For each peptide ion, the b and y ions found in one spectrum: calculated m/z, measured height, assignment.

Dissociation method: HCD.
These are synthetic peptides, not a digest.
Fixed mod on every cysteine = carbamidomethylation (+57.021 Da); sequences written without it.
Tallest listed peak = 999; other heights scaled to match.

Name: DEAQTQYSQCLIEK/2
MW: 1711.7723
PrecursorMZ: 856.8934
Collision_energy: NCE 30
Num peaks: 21
147.1128 180 y1
245.0768 999 b2
276.1554 350 y2
316.1139 460 b3
389.2395 280 y3
444.1725 180 b4
502.3235 170 y4
545.2202 200 b5
635.3108 40 y10++
662.3542 260 y5
673.2787 80 b6
699.3401 30 y11++
734.8586 10 y12++
790.4128 150 y6
836.3421 90 b7
877.4448 729 y7
923.3741 10 b8
1040.5081 779 y8
1168.5667 330 y9
1269.6144 539 y10
1397.6730 30 y11

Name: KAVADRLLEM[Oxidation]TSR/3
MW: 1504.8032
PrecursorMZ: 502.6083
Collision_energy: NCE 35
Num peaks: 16
175.1190 143 y1
200.1394 54 b2
262.1510 71 y2
299.2078 36 b3
363.1987 36 y3
510.2341 54 y4
511.2766 143 y8++
568.7900 54 y9++
572.3132 357 b10++
604.3086 303 y10++
622.8370 143 b11++
639.2767 36 y5
653.8428 624 y11++
689.3614 999 y12++
752.3607 18 y6
865.4448 18 y7

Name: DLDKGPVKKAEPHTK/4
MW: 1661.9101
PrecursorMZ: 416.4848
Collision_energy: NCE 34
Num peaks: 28
147.1128 689 y1
229.1183 350 b2
241.6397 999 y4++
248.1605 490 y2
341.6796 50 y6++
344.1452 110 b3
385.2194 440 y3
397.8997 150 y11+++
405.7271 320 y7++
440.5980 380 y12+++
469.7745 170 y8++
472.5929 70 b13+++
478.9403 999 y13+++
482.2722 769 y4
491.2900 110 b9++
506.2755 80 b14+++
516.6350 569 y14+++
519.3087 80 y9++
526.8086 90 b10++
529.2617 270 b5
567.8351 110 y10++
591.3299 250 b11++
596.3458 849 y11++
660.3933 110 y12++
682.3519 450 y6
717.9068 130 y13++
725.3828 70 b7
810.4468 250 y7

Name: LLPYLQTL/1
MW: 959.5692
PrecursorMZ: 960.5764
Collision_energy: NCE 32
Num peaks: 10
132.1019 118 y1
227.1754 206 b2
233.1496 59 y2
324.2282 132 b3
361.2082 235 y3
487.2915 441 b4
600.3755 162 b5
728.4341 73 b6
734.4083 999 y6
847.4924 44 y7

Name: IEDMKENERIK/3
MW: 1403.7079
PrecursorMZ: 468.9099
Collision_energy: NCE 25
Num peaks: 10
147.1128 20 y1
243.1339 130 b2
358.1609 20 b3
416.2980 10 y3
458.7642 40 y7++
524.2844 150 y8++
581.7979 849 y9++
646.3192 999 y10++
659.3835 20 y5
788.4261 30 y6

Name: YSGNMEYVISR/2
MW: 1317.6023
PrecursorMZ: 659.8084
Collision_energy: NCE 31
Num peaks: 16
175.1190 150 y1
251.1026 340 b2
262.1510 340 y2
308.1241 30 b3
375.2350 420 y3
422.1670 120 b4
449.2286 10 y7++
474.3035 440 y4
553.2075 60 b5
637.3668 979 y5
682.2501 40 b6
766.4094 989 y6
897.4499 579 y7
1011.4928 250 y8
1068.5143 999 y9
1155.5463 669 y10

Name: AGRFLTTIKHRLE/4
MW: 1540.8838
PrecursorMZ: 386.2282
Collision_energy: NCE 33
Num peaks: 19
129.0659 50 b2
148.0604 190 y1
261.1445 20 y2
277.6559 150 y4++
285.1670 210 b3
333.1978 120 y8+++
341.7034 180 y5++
398.2454 100 y6++
417.2456 190 y3
432.2354 140 b4
448.7693 140 y7++
490.9562 230 y12+++
499.2931 230 y8++
545.3195 130 b5
554.3045 999 y4
629.3693 20 y10++
682.3995 659 y5
795.4835 150 y6
896.5312 40 y7

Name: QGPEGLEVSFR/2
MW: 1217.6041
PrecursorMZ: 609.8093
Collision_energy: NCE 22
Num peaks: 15
175.1190 69 y1
186.0873 103 b2
322.1874 138 y2
409.2194 689 y3
412.1827 69 b4
508.2878 517 y4
517.2693 999 y9++
545.7800 172 y10++
582.2882 34 b6
637.3304 964 y5
750.4145 241 y6
807.4359 655 y7
936.4785 69 y8
1033.5312 172 y9
1090.5527 69 y10

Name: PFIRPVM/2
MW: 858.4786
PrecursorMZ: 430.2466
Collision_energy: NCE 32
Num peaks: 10
150.0583 90 y1
245.1284 90 b2
257.6605 30 b4++
306.1868 20 b5++
346.1795 90 y3
502.2806 110 y4
514.3137 40 b4
615.3647 599 y5
710.4348 40 b6
762.4331 999 y6

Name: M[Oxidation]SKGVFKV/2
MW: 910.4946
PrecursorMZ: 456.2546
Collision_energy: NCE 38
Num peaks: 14
118.0863 470 y1
235.0747 340 b2
246.1812 999 y2
339.2209 30 y6++
363.1697 210 b3
382.7369 50 y7++
393.2496 330 y3
420.1911 490 b4
519.2595 889 b5
549.3395 320 y5
666.3279 260 b6
677.4344 170 y6
764.4665 90 y7
794.4229 30 b7

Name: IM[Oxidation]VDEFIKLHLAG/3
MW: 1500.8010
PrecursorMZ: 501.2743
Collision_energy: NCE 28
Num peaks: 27
147.0764 210 y2
260.1605 90 y3
261.1267 390 b2
319.7029 20 y6++
360.1952 60 b3
376.2449 20 y7++
397.2194 60 y4
449.7791 70 y8++
475.2221 50 b4
510.3035 80 y5
514.3004 100 y9++
553.3018 10 b9++
571.8138 160 y10++
604.2647 70 b5
621.3481 699 y11++
621.8312 999 b10++
638.3984 170 y6
678.3732 70 b11++
694.8658 579 y12++
751.3331 80 b6
751.4825 70 y7
864.4172 20 b7
898.5509 40 y8
992.5121 10 b8
1027.5935 30 y9
1105.5962 20 b9
1142.6205 50 y10

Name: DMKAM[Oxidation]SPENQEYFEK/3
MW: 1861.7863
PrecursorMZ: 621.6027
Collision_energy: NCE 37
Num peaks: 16
147.1128 829 y1
247.0747 150 b2
276.1554 549 y2
297.1247 60 b5++
375.1697 170 b3
423.2238 859 y3
446.2068 559 b4
586.2871 999 y4
592.2669 60 y9++
593.2422 440 b5
680.2742 809 b6
715.3297 480 y5
843.3883 260 y6
906.3696 190 b8
957.4312 480 y7
1086.4739 140 y8

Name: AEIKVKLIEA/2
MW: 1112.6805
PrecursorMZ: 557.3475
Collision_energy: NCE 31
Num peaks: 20
201.0870 999 b2
219.0975 110 y2
314.1711 70 b3
332.1816 40 y3
391.7604 50 b7++
400.7657 50 y7++
442.2660 40 b4
445.2657 20 y4
448.3024 70 b8++
457.3077 210 y8++
512.8237 150 b9++
521.8290 110 y9++
541.3344 130 b5
573.3607 90 y5
669.4294 50 b6
672.4291 160 y6
782.5134 150 b7
800.5240 180 y7
895.5975 140 b8
913.6081 80 y8